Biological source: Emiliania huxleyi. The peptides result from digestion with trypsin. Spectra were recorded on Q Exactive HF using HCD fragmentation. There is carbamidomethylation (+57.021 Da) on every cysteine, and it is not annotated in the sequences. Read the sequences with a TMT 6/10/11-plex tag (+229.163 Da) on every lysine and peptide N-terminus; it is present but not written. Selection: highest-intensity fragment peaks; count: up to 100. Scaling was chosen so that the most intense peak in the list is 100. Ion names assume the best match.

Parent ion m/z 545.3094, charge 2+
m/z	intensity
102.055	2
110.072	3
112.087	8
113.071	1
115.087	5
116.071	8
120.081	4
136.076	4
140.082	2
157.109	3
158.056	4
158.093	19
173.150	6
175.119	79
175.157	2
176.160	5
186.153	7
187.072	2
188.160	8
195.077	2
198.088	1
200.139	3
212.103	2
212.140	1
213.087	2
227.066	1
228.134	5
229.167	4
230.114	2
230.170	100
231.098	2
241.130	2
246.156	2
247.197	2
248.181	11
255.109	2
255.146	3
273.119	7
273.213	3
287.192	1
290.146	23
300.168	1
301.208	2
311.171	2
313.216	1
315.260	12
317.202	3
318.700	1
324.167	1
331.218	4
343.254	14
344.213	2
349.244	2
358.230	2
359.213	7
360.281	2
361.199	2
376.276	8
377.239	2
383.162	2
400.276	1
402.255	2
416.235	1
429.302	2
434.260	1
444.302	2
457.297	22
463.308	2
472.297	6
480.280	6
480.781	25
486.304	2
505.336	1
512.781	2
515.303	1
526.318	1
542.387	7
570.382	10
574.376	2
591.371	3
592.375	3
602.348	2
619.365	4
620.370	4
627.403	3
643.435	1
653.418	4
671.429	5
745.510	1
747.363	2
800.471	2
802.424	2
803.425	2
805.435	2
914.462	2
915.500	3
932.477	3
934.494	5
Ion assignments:
| m/z | ion |
|---|---|
| 230.17 | intact tag |
| 175.12 | y1 |
| 290.15 | y2 |
| 457.30 | b2 |
| 158.09 | y1-NH3 |
| 343.25 | b1 |
| 315.26 | a1 |
| 570.38 | b3 |
| 112.09 | imm R-NH3 |
| 542.39 | a3 |
| 273.12 | y2-NH3 |
| 671.43 | b4 |
| 653.42 | b4-H2O |
| 915.50 | b6 |
| 157.11 | y1-H2O |
| 747.36 | y6 |
| 429.30 | a2 |
| 800.47 | b5 |
| 102.06 | imm E |
| 643.44 | a4 |
Proposed sequence: INLTEDR (confidence 0.98)
Chemical formula: C43[13C]4H81N12[15N]O16
Theoretical neutral mass: 1088.6029 Da
Cleavages seen: 6 of 6
Precursor neutral mass: 1088.604 Da
Order taken from the database: none